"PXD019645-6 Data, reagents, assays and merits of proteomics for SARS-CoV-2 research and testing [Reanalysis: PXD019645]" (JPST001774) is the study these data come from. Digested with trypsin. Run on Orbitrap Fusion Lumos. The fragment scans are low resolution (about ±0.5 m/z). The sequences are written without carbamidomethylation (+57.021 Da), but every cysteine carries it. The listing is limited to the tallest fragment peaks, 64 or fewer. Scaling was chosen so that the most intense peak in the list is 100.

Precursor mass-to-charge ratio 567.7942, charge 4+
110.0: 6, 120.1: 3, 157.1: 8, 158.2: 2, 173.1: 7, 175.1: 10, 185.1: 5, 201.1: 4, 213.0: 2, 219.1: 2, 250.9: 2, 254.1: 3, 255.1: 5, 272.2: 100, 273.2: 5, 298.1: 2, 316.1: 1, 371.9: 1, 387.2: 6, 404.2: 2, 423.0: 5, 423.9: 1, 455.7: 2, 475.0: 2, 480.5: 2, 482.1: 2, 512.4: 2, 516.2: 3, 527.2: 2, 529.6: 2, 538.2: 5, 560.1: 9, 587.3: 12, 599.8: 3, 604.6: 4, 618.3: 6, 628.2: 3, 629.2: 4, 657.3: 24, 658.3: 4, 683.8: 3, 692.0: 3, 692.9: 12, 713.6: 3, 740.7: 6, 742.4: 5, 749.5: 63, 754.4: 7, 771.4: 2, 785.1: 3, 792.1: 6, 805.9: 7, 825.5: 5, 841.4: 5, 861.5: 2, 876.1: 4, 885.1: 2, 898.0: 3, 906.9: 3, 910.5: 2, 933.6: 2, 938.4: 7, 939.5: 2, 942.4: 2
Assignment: LASSIRNPVHCFDLASLDPR
Certainty: very strong
Also possible: none in contention
Molecular formula: C98H158N30O30S | Precursor error: -0.2 ppm | Explained intensity: 63% | Bond coverage: 9 of 19 | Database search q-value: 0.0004 | Observed mass: 2267.148 Da
Marked peaks: 110.0 = imm H, 120.1 = imm F, 175.1 = y1, 185.1 = b2, 272.2 = y2 or b3, 387.2 = y3, 587.3 = y5, 618.3 = b11(2+), 657.3 = y11-NH3(2+) or y11-H2O(2+), 692.0 = b12(2+), 692.9 = b19-H2O(3+), 742.4 = b7, 749.5 = b13(2+), 771.4 = y7, 805.9 = b14(2+), 841.4 = b15(2+)